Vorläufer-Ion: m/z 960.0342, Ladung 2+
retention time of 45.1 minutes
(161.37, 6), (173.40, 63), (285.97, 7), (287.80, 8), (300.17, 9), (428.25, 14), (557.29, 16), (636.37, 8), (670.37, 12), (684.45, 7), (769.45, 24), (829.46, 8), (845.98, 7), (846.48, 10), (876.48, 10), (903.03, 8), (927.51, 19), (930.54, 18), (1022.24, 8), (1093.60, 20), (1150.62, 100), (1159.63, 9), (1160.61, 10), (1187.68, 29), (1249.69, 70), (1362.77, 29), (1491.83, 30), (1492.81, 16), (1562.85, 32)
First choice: DLKAEIVGYTNNLSLIR (prob. 99%)
Mods: none
Molecular formula: C85H143N23O27
Calculated mass: 1918.0524 Da
Mass error: +0.8 ppm
Protein match: Uncharacterized protein (FEAC_13880, A0A0D8FUV0)
Measured neutral mass: 1918.054 Da
Order not shown by the fragments: D1-L2, T10-R17
Explained peaks:
(161.37, 6) <n/a>, (173.40, 63) <n/a>, (285.97, 7) <n/a>, (287.80, 8) <n/a>, (300.17, 9) <n/a>, (428.25, 14) <b4>, (557.29, 16) <b5>, (636.37, 8) <n/a>, (670.37, 12) <b6>, (684.45, 7) <n/a>, (769.45, 24) <b7>, (829.46, 8) <n/a>, (845.98, 7) <y15 2+>, (846.48, 10) <y15 2+ isotope>, (876.48, 10) <n/a>, (903.03, 8) <n/a>, (927.51, 19) <n/a>, (930.54, 18) <y8>, (1022.24, 8) <n/a>, (1093.60, 20) <y9>, (1150.62, 100) <y10>, (1159.63, 9) <n/a>, (1160.61, 10) <n/a>, (1187.68, 29) <n/a>, (1249.69, 70) <y11>, (1362.77, 29) <y12>, (1491.83, 30) <y13>, (1492.81, 16) <n/a>, (1562.85, 32) <y14>

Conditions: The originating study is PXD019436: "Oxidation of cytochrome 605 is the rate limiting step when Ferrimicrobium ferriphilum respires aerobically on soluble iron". This sample is of Ferrimicrobium acidiphilum DSM 19497 origin. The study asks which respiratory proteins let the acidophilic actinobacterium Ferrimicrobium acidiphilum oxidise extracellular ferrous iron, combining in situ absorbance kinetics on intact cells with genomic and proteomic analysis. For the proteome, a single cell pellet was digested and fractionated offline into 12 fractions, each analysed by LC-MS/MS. Sample conditions: run type: fraction series; strain: DSM 19497; material: cells; fraction: basic reverse phase fraction 02. Protease for the digest: trypsin. The instrument was Orbitrap Fusion, and the fragmentation method was HCD.